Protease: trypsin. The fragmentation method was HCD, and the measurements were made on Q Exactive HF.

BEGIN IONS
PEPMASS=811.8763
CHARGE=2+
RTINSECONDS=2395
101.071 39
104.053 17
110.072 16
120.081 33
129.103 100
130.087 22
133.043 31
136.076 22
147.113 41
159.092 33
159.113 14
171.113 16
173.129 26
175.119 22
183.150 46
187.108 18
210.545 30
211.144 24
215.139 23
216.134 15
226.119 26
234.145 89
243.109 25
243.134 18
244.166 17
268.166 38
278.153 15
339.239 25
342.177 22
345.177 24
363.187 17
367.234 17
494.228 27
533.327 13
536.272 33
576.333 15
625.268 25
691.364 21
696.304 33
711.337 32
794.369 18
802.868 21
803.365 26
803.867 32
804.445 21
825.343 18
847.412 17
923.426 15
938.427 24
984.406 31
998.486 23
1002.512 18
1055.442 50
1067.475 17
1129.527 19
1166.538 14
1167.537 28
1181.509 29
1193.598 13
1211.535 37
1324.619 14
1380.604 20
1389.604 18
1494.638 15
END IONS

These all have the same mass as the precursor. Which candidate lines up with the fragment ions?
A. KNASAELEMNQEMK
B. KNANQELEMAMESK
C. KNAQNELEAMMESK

C - KNAQNELEAMMESK. Ion matches (b and y): 4 for A, 12 for B and 15 for C.

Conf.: 90%
Peaks accounted for: 101.071: immonium Q, 104.053: immonium M, 129.103: y1-18, 130.087: y1-17, 147.113: y1, 216.134: y2-18, 226.119: b2-17, 234.145: y2, 345.177: y3-18, 363.187: y3, 494.228: y4, 625.268: y5, 696.304: y6, 802.868: parent-18^2+, 803.365: parent-17^2+, 803.867: parent-17^2+ M+1, 825.343: y7, 938.427: y8, 998.486: b9, 1067.475: y9, 1129.527: b10, 1181.509: y10, 1380.604: y12, 1389.604: b12, 1494.638: y13